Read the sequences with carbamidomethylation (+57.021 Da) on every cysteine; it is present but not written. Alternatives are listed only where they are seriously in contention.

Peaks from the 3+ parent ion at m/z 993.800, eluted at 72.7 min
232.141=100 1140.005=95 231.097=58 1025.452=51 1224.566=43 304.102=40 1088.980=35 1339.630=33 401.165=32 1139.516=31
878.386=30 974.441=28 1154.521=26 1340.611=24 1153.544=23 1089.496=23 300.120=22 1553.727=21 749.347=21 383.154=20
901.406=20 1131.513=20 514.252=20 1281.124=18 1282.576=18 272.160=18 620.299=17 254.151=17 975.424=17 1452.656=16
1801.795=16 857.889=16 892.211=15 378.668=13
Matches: {"TESTLK[Acetyl]TTQFSCTLGEKFEETTADGR": "99%"}
Modified residues: acetylation on K6 | Explained intensity: 64% | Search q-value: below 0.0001 | Precursor neutral mass: 2978.378 Da
Peak labels:
232.141 → y2 +GR
620.299 → y6
749.347 → y7 +E
878.386 → y8 +E
1025.452 → y9 +F
1153.544 → y10 +K
1282.576 → y11 +E
1339.630 → y12 +G
1553.727 → y14 +TL
974.441 → y17++ +FSC
1088.980 → y19++ +TQ
1139.516 → y20++ +T
1224.566 → y21++ +K[Acetyl]
1281.124 → y22++ +L
231.097 → b2 +TE
300.120 → b3-H2O
401.165 → b4-H2O
514.252 → b5-H2O
254.151 → internal-K[Acetyl]T-H2O
272.160 → internal-K[Acetyl]T

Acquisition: Sample source (organism): Homo sapiens. Sample conditions: strain: SGBS; material: differentiating adipocytes (cells); treatment: adipogenic differentiation; extract: acetyl-lysine immunoaffinity enriched peptides. Proteins were proteolysed with trypsin. The peptides were measured on Q Exactive HF.